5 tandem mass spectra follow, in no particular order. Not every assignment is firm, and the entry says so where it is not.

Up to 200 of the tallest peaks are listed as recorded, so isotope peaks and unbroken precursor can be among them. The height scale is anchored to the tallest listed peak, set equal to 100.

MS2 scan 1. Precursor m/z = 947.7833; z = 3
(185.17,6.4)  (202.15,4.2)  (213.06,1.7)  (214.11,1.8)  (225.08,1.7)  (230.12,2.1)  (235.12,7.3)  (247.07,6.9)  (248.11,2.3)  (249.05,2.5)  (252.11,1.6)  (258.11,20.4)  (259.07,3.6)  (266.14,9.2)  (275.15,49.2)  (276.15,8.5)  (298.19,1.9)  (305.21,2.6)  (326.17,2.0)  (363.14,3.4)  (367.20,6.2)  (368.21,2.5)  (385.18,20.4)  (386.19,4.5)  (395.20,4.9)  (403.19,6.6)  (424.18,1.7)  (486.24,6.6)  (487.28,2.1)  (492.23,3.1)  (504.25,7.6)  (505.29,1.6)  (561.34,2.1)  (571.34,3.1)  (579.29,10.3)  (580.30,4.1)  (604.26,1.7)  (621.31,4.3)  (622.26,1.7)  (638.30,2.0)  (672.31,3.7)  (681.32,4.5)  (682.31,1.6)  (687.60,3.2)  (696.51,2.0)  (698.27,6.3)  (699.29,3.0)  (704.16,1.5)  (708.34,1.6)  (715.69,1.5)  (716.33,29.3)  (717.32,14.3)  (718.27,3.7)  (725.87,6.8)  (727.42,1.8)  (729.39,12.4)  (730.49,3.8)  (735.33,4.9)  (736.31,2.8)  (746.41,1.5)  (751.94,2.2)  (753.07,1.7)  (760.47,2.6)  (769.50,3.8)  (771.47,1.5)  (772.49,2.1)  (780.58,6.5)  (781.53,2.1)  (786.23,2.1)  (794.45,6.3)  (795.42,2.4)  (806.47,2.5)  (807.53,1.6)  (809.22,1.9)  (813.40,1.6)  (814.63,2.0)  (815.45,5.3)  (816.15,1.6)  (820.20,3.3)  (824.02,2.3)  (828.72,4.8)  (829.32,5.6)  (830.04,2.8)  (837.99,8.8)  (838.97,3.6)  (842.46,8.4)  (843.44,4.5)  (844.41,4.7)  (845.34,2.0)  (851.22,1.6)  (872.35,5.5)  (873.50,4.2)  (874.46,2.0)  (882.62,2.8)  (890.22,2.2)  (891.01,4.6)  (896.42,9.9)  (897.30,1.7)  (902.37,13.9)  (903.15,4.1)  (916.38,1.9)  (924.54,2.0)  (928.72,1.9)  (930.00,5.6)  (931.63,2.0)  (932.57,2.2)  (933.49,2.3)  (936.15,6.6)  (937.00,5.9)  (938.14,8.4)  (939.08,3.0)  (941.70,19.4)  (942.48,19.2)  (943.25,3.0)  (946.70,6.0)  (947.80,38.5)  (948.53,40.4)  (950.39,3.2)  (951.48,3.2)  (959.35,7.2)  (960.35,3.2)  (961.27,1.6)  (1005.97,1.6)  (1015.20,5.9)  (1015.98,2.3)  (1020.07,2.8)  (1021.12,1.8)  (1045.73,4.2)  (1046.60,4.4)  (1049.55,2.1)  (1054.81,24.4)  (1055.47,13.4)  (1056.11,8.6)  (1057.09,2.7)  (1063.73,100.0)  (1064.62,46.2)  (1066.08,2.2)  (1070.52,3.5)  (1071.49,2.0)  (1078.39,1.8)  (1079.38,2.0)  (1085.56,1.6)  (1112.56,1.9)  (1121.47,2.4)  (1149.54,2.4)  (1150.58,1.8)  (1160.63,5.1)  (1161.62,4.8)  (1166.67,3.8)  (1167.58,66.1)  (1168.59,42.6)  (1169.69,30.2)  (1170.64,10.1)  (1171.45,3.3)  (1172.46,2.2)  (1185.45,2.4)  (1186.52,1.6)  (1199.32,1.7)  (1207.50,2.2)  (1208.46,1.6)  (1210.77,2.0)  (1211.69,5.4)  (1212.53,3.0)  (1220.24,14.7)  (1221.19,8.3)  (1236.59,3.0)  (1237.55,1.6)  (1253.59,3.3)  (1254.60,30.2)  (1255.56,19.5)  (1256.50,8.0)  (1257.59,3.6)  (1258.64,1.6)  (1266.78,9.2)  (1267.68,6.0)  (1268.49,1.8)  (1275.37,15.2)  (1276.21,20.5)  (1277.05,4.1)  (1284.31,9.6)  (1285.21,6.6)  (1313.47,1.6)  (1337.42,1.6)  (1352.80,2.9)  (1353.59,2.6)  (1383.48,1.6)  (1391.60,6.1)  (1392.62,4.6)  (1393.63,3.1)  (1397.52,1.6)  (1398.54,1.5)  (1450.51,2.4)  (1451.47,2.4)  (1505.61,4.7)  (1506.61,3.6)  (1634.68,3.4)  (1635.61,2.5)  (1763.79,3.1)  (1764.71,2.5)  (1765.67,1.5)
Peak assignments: y1+ at 185.17, b2+ at 275.15, y3+ at 385.18, b3+ at 403.19, b4-H2O+ at 486.24, b4+ at 504.25, b4+ iso1 at 505.29, y4+ at 571.34, y5+ at 672.31, y12++ at 696.51, b6+ at 716.33, b6+ iso1 at 717.32, y6+ at 729.39, y6+ iso1 at 730.49, b14++ at 837.99, y7+ at 842.46, y7+ iso1 at 843.44, y15++ at 882.62, y23+++ at 902.37, b8+ at 950.39, y18++ at 1063.73, y9+ at 1070.52, y9+ iso1 at 1071.49, y10+ at 1167.58, y10+ iso1 at 1168.59, b10+ at 1207.50, b10+ iso1 at 1208.46, y21++ or b21-H2O++ at 1220.24, y11+ at 1254.60, y11+ iso1 at 1255.56, y22-H2O++ at 1275.37, y22++ at 1284.31, y23++ at 1352.80, y12+ at 1391.60, y12+ iso1 at 1392.62, b12+ at 1450.51, b12+ iso1 at 1451.47, y14+ at 1634.68, y14+ iso1 at 1635.61, y15+ at 1763.79, y15+ iso1 at 1764.71
Rank 1: HHQTPDPHQEENHSPEVIGTWSLR(+10)
Estimated confidence: 99%

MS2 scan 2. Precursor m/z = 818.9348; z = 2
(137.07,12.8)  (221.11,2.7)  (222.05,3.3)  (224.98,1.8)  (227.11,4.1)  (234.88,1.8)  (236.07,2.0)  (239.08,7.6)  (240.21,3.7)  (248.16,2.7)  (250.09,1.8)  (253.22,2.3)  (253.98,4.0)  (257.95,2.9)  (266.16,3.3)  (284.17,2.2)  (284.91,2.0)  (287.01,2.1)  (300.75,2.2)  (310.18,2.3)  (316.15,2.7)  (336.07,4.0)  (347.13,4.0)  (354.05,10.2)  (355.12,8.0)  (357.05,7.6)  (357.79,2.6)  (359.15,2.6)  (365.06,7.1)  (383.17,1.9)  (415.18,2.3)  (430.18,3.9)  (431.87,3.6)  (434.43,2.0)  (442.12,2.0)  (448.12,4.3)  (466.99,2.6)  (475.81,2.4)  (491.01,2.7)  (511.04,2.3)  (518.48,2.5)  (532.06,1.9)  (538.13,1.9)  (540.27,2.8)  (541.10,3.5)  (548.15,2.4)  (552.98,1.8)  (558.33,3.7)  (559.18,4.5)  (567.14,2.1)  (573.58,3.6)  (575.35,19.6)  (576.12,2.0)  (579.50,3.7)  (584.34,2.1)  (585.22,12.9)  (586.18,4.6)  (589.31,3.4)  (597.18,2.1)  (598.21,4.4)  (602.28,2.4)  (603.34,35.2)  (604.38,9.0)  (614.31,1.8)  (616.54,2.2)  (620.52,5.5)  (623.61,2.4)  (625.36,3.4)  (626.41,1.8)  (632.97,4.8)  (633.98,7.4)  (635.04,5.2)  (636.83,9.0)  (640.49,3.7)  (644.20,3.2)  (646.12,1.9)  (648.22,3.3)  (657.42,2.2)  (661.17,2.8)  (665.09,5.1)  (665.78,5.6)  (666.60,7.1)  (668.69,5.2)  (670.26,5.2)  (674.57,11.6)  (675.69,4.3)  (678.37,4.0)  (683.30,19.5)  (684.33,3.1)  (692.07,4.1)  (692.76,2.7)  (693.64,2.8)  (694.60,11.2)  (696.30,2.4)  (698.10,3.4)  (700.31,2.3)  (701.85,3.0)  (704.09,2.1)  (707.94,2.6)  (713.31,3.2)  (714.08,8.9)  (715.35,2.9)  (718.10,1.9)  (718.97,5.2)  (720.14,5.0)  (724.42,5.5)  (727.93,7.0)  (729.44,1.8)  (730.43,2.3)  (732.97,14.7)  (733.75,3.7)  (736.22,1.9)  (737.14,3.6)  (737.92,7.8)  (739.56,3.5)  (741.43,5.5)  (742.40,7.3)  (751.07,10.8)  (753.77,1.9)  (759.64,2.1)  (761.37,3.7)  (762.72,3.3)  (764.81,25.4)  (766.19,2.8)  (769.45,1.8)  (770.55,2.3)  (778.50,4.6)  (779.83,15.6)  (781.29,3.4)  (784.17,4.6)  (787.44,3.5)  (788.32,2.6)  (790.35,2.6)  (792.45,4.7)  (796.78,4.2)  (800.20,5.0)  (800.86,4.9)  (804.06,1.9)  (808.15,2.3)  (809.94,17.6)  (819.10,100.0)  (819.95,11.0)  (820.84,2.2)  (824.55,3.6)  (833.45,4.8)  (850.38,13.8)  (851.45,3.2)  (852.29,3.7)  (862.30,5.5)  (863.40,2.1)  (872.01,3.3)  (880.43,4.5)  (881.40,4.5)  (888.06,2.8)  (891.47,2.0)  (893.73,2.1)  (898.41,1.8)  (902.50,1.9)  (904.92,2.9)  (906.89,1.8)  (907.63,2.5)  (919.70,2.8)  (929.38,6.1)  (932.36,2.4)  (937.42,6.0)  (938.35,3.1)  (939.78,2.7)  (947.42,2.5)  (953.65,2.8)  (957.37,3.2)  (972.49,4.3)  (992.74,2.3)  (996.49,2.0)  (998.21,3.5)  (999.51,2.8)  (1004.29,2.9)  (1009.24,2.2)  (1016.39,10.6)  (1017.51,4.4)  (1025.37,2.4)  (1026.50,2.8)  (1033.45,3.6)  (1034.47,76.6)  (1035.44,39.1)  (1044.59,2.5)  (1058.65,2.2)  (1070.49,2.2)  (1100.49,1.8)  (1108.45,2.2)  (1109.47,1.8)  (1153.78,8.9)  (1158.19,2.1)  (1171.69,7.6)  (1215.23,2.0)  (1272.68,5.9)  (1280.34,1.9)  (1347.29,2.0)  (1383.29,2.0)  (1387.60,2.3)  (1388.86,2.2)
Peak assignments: y1-H2O+ at 137.07, b2+ at 250.09, b3-H2O+ at 347.13, b3+ at 365.06, y4+ at 442.12, a5+ at 575.35, b5-H2O+ at 585.22, b5+ at 603.34, b5+ iso1 at 604.38, y12++ at 636.83, y6+ at 666.60, b6-NH3+ at 683.30, b6-NH3+ iso1 at 684.33, y13++ at 694.60, b6+ at 700.31, y14++ at 751.07, b7+ at 787.44, prec-H2O++ at 809.94, y8+ at 850.38, y8+ iso1 at 851.45, y9+ at 937.42, y9+ iso1 at 938.35, y10-H2O+ at 1016.39, y10+ at 1034.47, y10+ iso1 at 1035.44, b10+ at 1108.45, b10+ iso1 at 1109.47, y11+ at 1171.69, y12+ at 1272.68, y13+ at 1387.60
Rank 1: K(+8)IDTHPSPSHSSTVK(+8)
Estimated confidence: 99%

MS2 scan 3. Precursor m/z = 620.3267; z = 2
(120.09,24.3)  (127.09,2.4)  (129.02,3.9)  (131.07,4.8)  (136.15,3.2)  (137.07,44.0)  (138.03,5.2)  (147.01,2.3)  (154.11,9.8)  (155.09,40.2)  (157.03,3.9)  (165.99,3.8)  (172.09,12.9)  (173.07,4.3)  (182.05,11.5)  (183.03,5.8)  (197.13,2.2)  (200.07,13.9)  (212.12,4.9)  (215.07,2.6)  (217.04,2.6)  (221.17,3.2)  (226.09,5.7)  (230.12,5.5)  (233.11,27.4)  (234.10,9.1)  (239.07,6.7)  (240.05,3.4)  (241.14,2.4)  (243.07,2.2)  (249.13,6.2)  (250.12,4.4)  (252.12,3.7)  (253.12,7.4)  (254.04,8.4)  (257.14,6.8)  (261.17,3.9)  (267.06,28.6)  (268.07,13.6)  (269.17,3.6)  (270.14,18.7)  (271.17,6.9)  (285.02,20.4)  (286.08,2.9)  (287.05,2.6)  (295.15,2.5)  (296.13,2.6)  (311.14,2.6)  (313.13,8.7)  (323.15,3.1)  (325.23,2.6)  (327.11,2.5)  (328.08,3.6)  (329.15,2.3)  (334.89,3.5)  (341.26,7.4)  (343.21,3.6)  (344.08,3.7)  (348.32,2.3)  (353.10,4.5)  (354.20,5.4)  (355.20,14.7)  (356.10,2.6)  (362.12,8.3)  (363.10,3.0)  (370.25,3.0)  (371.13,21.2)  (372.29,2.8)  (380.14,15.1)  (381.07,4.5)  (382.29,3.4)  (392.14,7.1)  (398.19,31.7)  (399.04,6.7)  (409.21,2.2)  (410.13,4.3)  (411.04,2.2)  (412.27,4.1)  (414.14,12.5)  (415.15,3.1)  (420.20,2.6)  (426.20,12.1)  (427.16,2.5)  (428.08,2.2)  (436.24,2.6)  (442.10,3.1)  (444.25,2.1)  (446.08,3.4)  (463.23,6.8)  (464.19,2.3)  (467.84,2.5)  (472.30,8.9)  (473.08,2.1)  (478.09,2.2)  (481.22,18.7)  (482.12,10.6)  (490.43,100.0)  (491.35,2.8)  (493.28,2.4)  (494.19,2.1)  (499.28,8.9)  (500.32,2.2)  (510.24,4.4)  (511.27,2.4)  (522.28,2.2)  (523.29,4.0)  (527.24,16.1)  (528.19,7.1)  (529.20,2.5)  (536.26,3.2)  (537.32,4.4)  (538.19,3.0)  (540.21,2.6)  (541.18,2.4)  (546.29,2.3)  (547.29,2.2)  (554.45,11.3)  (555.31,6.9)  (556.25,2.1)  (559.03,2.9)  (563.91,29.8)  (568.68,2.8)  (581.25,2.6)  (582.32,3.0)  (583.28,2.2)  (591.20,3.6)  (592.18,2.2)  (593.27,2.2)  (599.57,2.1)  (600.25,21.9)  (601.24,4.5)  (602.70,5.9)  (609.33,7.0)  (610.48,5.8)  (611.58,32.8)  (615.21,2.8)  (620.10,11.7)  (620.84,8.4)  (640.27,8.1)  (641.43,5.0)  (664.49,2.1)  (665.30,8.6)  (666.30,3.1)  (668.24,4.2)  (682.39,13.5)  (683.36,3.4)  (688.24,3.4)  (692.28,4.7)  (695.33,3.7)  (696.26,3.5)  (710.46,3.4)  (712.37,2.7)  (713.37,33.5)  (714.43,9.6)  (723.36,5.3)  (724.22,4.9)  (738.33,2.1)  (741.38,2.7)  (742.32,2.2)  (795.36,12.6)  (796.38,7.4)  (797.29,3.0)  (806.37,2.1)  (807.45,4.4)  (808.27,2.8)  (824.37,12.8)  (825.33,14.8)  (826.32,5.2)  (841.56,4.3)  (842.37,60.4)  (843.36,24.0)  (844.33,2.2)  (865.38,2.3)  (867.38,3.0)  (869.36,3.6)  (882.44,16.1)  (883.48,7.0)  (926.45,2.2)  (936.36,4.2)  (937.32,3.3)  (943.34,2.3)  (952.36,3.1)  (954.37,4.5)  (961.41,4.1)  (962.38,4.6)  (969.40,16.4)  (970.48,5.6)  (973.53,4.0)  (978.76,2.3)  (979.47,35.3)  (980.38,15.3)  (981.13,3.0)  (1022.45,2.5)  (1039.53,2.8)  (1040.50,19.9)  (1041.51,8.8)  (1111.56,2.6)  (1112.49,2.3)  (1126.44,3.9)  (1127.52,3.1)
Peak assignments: imm F at 120.09, y1-H2O+ at 137.07, y1+ at 155.09, a2+ at 233.11, b2+ at 261.17, y2+ at 270.14, a3+ at 370.25, y3+ at 371.13, y3+ iso1 at 372.29, b3-H2O+ at 380.14, b3-H2O+ iso1 at 381.07, b3+ at 398.19, b3+ iso1 at 399.04, y4-H2O+ or y8-H2O++ at 481.22, y8++ at 490.43, y4+ at 499.28, y4+ iso1 at 500.32, b4+ at 527.24, b4+ iso1 at 528.19, y9++ at 563.91, y5-H2O+ at 582.32, y5+ at 600.25, y5+ iso1 at 601.24, prec-H2O++ at 611.58, b5+ at 640.27, y6-H2O+ at 695.33, y6+ at 713.37, y6+ iso1 at 714.43, b6-H2O+ at 723.36, b6+ at 741.38, y7-H2O+ at 824.37, y7+ at 842.37, y7+ iso1 at 843.36, b7+ at 869.36, y8-H2O+ at 961.41, y8+ at 979.47, y8+ iso1 at 980.38
Rank 1: IFHELTQTDK(+8)
Estimated confidence: 99%

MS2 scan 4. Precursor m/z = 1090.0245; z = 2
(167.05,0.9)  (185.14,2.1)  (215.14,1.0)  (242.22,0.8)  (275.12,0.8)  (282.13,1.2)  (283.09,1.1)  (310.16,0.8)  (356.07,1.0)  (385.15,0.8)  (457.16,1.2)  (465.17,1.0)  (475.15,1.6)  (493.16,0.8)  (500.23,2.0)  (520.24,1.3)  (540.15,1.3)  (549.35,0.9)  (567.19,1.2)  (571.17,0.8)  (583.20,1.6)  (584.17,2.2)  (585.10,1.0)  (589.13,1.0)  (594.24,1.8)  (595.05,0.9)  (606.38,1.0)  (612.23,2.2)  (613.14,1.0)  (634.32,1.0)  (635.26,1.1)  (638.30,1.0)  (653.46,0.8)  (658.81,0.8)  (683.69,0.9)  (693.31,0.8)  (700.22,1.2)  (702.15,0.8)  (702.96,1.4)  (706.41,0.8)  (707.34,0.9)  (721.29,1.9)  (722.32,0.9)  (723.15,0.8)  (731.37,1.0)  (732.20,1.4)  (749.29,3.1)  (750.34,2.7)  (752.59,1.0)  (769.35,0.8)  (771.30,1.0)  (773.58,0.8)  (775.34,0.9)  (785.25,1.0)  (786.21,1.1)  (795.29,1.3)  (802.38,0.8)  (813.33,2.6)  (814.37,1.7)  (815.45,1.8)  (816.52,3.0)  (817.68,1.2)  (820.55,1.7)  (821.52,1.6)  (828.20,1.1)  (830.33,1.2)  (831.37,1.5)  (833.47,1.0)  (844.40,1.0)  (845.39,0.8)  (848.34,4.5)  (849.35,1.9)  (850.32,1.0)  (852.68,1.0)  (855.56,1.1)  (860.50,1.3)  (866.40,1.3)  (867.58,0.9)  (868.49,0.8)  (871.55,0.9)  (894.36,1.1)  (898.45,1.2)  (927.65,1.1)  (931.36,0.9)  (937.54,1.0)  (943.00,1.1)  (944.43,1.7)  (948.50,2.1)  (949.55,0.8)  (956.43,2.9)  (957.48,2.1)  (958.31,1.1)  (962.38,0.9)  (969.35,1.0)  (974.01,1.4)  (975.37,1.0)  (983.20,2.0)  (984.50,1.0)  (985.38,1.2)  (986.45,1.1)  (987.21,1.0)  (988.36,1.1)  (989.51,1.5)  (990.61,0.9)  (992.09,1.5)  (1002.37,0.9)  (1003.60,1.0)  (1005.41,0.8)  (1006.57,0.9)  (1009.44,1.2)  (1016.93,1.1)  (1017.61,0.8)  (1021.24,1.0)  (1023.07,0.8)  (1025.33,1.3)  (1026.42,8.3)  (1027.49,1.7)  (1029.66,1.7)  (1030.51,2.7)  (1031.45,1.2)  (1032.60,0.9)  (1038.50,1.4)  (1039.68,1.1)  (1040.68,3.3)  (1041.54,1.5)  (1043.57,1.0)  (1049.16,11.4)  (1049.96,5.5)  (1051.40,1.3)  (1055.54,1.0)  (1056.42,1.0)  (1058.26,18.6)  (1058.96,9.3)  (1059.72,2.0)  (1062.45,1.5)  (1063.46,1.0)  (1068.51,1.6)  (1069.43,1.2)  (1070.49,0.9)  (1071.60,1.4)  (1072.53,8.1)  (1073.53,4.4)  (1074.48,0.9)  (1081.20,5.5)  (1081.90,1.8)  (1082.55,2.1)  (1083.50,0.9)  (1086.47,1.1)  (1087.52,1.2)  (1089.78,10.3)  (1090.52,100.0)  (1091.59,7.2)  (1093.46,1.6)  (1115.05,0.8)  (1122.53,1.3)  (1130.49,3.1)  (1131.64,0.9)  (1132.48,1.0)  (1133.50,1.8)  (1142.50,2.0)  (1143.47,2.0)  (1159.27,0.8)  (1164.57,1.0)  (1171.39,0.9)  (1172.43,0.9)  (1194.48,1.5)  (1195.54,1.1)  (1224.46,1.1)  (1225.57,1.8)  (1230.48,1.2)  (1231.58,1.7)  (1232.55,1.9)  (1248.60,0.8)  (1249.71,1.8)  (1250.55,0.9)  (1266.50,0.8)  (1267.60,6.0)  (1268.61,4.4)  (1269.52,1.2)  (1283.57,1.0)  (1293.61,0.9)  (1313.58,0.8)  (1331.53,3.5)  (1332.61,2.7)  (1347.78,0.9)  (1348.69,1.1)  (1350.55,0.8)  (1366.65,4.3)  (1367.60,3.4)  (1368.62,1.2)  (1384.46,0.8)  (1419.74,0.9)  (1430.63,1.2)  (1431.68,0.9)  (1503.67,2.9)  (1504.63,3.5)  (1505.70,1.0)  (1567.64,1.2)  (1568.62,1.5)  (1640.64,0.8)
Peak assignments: -
Rank 1: not identified

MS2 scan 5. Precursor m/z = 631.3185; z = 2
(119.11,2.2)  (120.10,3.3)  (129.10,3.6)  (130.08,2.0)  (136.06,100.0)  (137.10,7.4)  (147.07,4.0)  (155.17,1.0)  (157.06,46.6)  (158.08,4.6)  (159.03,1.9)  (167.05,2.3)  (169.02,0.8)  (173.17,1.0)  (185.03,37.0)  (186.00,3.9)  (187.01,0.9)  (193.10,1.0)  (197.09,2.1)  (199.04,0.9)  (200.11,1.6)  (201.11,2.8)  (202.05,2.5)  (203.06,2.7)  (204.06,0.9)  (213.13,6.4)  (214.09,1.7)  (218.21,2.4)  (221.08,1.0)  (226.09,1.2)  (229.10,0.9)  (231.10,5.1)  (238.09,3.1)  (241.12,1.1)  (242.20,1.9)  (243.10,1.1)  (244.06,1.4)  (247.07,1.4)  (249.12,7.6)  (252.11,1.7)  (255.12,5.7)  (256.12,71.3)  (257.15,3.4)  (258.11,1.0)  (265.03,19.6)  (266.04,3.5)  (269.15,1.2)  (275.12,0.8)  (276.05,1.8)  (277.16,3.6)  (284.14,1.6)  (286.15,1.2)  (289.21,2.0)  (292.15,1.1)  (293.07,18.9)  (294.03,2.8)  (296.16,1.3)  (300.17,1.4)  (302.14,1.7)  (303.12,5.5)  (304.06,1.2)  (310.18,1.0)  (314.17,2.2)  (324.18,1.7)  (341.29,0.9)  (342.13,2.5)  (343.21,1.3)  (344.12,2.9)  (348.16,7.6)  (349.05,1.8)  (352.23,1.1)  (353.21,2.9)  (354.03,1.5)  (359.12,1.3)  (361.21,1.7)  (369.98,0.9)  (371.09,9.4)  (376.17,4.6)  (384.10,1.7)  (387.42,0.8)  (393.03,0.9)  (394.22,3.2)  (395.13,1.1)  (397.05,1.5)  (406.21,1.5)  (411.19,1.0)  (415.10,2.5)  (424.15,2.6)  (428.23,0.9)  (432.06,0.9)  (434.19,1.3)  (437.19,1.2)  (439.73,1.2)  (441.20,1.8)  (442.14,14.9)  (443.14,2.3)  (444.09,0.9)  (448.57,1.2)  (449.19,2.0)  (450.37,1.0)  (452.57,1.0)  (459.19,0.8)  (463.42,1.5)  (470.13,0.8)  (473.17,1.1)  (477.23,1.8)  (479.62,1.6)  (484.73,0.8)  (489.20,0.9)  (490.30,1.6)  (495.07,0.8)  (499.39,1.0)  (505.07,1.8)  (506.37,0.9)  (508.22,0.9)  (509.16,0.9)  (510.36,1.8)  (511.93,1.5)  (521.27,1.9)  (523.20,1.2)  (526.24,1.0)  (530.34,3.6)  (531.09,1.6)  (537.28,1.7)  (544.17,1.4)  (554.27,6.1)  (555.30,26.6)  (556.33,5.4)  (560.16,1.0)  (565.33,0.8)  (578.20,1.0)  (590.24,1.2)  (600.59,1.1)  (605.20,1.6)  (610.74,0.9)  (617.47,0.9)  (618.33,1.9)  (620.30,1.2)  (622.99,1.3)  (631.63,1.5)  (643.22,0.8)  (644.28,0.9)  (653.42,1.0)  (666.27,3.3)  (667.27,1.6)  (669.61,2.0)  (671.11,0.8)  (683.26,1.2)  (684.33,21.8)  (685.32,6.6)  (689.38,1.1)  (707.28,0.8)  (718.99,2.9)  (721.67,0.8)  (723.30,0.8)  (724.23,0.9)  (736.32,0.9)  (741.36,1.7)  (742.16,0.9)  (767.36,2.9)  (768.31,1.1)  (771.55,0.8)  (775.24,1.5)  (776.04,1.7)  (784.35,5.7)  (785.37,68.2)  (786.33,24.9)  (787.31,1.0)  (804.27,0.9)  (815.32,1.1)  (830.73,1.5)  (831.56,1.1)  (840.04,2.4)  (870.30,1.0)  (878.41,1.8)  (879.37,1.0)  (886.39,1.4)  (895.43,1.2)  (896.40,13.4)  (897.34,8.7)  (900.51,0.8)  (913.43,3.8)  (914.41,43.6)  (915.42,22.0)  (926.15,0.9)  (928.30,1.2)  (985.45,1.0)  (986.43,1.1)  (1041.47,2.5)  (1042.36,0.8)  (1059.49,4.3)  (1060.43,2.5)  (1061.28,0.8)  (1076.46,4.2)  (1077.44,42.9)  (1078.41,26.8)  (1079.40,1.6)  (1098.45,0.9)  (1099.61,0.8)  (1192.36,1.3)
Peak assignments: imm Y at 136.06, a2+ at 157.06, y1+ or b2+ at 185.03, y2-H2O+ at 238.09, y2+ at 256.12, b3+ at 348.16, y3-H2O+ at 353.21, y3+ at 371.09, y4-H2O+ at 424.15, y4+ at 442.14, y4+ iso1 at 443.14, y5+ at 555.30, y5+ iso1 at 556.33, y6-H2O+ at 666.27, y6-H2O+ iso1 at 667.27, y6+ at 684.33, y6+ iso1 at 685.32, y7-H2O+ at 767.36, y7-H2O+ iso1 at 768.31, y7+ at 785.37, y7+ iso1 at 786.33, y8-H2O+ at 896.40, y8+ at 914.41, y8+ iso1 at 915.42, y9+ at 1077.44, y9+ iso1 at 1078.41
Rank 1: ALYETELADAR(+10)
Estimated confidence: 99%

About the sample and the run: Sampled organism(s): Homo sapiens. Acquisition was done on Orbitrap Fusion. Expect fragment mass errors of up to 0.5 m/z.